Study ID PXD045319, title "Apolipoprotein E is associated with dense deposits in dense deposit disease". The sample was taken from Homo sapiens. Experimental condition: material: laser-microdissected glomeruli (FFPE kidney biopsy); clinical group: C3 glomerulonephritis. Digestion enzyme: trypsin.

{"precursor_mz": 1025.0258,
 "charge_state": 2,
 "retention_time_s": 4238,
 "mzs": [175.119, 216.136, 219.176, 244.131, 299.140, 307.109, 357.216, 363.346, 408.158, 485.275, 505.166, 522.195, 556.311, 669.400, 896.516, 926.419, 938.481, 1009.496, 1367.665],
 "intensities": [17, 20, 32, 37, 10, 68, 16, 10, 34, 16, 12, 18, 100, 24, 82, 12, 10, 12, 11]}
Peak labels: a2 216.14 | b2 244.13 | y2 307.11 | b3 357.22 | y3 408.16 | b4 485.28 | y4-NH3 505.17 | y4 522.20 | b5 556.31 | b6 669.40 | b8 896.52 | y7 926.42
Likeliest peptide: [Carbamidomethyl]-SVLQAINLQVQIYNTC[Carbamidomethyl]Q
Confidence in the match: 75%
Neutral mass: 2048.037 Da